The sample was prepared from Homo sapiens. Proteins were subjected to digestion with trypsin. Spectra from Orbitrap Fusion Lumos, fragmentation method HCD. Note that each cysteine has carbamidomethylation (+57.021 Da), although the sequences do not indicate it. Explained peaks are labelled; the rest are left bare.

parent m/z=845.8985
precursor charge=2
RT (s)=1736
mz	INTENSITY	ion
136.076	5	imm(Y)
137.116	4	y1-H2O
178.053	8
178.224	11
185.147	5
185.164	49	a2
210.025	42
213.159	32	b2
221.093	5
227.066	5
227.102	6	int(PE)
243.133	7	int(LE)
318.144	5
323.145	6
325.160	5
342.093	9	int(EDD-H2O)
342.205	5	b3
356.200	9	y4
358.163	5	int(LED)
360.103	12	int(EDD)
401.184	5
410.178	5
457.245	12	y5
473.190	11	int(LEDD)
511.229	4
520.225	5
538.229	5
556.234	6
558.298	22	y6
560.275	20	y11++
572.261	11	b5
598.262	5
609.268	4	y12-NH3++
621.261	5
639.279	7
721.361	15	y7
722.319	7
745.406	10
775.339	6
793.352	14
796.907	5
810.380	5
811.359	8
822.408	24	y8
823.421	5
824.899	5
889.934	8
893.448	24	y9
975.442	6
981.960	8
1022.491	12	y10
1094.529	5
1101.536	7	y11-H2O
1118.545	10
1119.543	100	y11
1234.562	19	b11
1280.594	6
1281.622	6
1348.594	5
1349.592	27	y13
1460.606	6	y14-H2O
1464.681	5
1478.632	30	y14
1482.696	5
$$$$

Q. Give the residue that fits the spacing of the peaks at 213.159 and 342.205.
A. Peak-to-peak difference 129.046; matches glutamate (E), residue mass 129.043.

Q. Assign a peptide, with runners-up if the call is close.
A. {"VLEDDPEATYTTSGGK[Label:13C(6)15N(2)]": 0.99}

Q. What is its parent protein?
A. Ephrin type-A receptor 2 (EPHA2, P29317), residues 763 to 778.

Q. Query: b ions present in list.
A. b2, b3, b5 and b11.

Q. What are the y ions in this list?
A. y4, y5, y6, y7, y8, y9, y10, y11, y13 and y14.